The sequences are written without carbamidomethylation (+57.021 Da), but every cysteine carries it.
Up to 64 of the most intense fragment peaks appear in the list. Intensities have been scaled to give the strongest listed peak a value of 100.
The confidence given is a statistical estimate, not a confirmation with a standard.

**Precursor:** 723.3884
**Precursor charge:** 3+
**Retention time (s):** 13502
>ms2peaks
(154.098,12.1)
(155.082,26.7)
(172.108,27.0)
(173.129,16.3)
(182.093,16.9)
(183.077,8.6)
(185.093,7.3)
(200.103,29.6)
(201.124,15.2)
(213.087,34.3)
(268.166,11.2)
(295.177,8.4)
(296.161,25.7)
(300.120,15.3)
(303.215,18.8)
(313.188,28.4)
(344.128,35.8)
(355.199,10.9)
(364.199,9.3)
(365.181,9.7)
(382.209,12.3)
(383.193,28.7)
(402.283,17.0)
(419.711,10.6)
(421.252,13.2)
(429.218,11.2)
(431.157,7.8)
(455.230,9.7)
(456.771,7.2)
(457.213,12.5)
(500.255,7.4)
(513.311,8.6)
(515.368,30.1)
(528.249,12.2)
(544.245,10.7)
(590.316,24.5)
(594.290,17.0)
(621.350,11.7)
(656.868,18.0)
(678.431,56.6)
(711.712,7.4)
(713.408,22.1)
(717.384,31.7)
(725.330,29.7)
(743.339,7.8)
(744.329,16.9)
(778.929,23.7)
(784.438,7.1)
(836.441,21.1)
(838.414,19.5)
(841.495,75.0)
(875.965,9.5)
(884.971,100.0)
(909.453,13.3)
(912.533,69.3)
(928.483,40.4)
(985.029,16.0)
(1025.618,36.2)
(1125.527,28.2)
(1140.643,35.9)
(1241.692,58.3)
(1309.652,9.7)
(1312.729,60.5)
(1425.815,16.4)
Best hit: QALSPDMLATDLAYYLVRK
Estimated probability: 99%
Modifications: none; Monoisotopic mass: 2167.1347 Da; Precursor mass error: +4.0 ppm; Source protein: Argininosuccinate lyase (Asl, Q91YI0); Protein positions: 362-380; Protein's organism: Mus musculus; Precursor neutral mass: 2167.143 Da
Assigned peaks: 172.108 is a2 | 173.129 is internal LS-CO | 182.093 is b2-H2O | 183.077 is b2-NH3 | 185.093 is internal SP | 200.103 is b2 | 201.124 is internal LS | 213.087 is internal PD | 295.177 is b3-H2O | 296.161 is b3-NH3 | 300.120 is internal SPD | 303.215 is y2 | 313.188 is b3 | 344.128 is internal PDM | 382.209 is b4-H2O | 383.193 is b4-NH3 | 402.283 is y3 | 421.252 is y6++ | 456.771 is y7++ | 457.213 is internal PDML | 513.311 is y8++ | 515.368 is y4 | 528.249 is internal PDMLA | 594.290 is b6-H2O | 621.350 is y10++ | 656.868 is y11++ | 678.431 is y5 | 713.408 is y12++ | 717.384 is precursor-H2O+++ | 725.330 is b7-H2O | 743.339 is b7 | 778.929 is y13++ | 836.441 is y14++ | 838.414 is b8-H2O | 841.495 is y6 | 875.965 is y15-H2O++ | 884.971 is y15++ | 909.453 is b9-H2O | 912.533 is y7 | 928.483 is y16++ | 985.029 is y17++ | 1025.618 is y8 | 1125.527 is b11-H2O | 1140.643 is y9 | 1241.692 is y10 | 1309.652 is b13-H2O | 1312.729 is y11 | 1425.815 is y12

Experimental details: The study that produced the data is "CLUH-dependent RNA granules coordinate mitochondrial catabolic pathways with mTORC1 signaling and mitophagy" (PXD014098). The sample is from Mus musculus. The digesting enzyme was trypsin. The measurements used Q Exactive as the mass spectrometer and HCD for fragmentation.